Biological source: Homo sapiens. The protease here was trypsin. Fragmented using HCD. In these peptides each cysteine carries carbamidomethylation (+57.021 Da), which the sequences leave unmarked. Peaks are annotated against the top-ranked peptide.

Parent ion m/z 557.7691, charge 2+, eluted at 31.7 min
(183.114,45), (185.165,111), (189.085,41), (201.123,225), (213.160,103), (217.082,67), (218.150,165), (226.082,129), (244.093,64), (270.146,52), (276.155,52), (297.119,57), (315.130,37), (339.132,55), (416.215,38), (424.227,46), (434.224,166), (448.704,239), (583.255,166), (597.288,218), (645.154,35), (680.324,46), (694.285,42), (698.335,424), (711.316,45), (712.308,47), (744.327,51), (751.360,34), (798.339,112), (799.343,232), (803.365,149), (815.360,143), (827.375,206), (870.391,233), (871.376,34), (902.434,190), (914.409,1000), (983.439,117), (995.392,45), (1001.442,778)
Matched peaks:
914.41 y8
1001.44 y9
698.34 y6
448.70 y8-H2O++
201.12 b2
597.29 y5
827.38 y7
434.22 y4
218.15 y2
983.44 y9-H2O
217.08 SE internal
270.15 b3-H2O
680.32 y6-H2O
183.11 b2-H2O
189.09 SE-CO internal
416.22 y4-H2O
Peptide call: LSSETYSQ[Deamidated]AK
Match probability: 99%
Runners-up: none close
Mods: deamidation on Q8 | Chemical formula: C47H75N11O20 | Mass error: +4.2 ppm | Explained intensity: 63% | Bond coverage: 7 of 9 | From protein: RNA cytosine C(5)-methyltransferase NSUN2 (NSUN2, Q08J23) | Residues: 641-650 | Taxon: Homo sapiens
Probably mixed in: ENASQCFEK (2+, m/z 556.74): b2 244.09, y2 276.16, b3 315.13, y4 583.26, y5 711.32, y6 798.34